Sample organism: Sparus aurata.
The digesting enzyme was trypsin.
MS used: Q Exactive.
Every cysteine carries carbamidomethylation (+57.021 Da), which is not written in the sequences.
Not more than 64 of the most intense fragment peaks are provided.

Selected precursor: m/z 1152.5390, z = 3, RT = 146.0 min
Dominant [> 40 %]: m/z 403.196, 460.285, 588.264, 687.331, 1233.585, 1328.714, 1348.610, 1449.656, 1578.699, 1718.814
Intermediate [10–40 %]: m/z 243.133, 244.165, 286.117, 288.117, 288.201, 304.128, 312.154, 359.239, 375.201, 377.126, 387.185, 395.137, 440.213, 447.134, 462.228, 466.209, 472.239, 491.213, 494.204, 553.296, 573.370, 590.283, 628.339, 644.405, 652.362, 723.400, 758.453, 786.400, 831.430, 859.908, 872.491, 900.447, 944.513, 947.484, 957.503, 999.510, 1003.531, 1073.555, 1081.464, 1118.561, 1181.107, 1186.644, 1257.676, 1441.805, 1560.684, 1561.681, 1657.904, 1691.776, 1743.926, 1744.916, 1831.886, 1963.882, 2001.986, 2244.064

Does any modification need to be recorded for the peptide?
No, nothing to report.

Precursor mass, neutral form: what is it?
In daltons, 3454.595, from (m/z − 1.00728) × 3.

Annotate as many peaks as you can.
243.13 (LE internal) | 288.20 (y2) | 312.15 (PVD internal) | 359.24 (y3) | 377.13 (b3-H2O) | 395.14 (b3) | 447.13 (TDDD internal) | 460.29 (y4) | 466.21 (a4) | 491.21 (VDFE internal) | 494.20 (b4) | 573.37 (y5) | 588.26 (PVDFE internal) | 644.41 (y6) | 687.33 (PVDFEV internal) | 758.45 (y7) | 872.49 (y8) | 1003.53 (y9) | 1081.46 (b9) | 1118.56 (y10) | 1233.59 (y11) | 1348.61 (y12) | 1449.66 (y13) | 1560.68 (y14-H2O) | 1561.68 (y14-NH3) | 1578.70 (y14) | 1691.78 (y15) | 1963.88 (y18)

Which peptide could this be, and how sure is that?
FSCVPVDFEVVNVNSALETDDDMNNAITAIR, 99%

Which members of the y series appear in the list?
y2, y3, y4, y5, y6, y7, y8, y9, y10, y11, y12, y13, y14, y15 and y18.

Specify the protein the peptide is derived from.
Isocitrate dehydrogenase [NAD] subunit, mitochondrial (IDH3G, A0A671XPW1), residues 100 to 130.

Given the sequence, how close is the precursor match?
Referenced to the computed m/z of 1152.5413, the error is -2.0 ppm.